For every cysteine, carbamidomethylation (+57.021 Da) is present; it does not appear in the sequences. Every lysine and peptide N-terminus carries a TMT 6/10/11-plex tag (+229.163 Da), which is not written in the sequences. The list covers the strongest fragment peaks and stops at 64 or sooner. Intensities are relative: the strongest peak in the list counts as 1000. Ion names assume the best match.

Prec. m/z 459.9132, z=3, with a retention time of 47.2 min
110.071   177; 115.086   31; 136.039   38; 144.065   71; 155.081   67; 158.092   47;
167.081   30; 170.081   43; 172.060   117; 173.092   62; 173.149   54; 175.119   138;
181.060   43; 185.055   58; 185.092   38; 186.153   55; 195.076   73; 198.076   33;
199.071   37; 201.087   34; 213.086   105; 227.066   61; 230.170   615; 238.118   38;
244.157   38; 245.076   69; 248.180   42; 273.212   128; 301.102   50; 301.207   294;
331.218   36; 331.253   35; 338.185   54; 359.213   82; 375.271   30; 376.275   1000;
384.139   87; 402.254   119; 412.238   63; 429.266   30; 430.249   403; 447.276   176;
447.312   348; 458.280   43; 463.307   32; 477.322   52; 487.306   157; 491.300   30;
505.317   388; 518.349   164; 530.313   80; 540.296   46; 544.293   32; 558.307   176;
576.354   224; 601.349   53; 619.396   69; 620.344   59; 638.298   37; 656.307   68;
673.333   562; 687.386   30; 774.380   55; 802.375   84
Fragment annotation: 376.275 y1 +K; 505.317 y2 +E; 576.354 y3 +A; 301.207 b1 +A; 430.249 b2 +E; 558.307 b3 +Q; 673.333 b4 +D; 802.375 b5 +E; 487.306 y2-H2O; 244.157 y2-H2O++; 687.386 y4-H2O; 412.238 b2-H2O; 540.296 b3-H2O; 656.307 b4-NH3; 273.212 a1; 402.254 a2; 530.313 a3; 774.380 a5; 173.092 EA-CO internal; 201.087 EA internal; 227.066 DE-H2O internal; 245.076 DE internal; 230.170 cleaved tag
Top hit: AEQDEAEK
Posterior probability: 0.99
Molecular formula: C52[13C]8H98N12[15N]2O22
Calculated mass: 1376.7189 Da
Share of listed intensity explained: 63%
From protein: Ribosome biogenesis regulatory protein homolog (RRS1, Q15050)
Residues: 13-20
Observed mass: 1376.718 Da

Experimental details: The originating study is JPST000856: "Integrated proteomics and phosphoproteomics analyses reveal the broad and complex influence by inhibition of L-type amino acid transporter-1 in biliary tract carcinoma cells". Origin (species): Homo sapiens. Recorded for this sample: strain: KKU-055; material: biliary tract cancer cells; extract: whole proteome. The protease used was trypsin. Mass spectrometer: Q Exactive.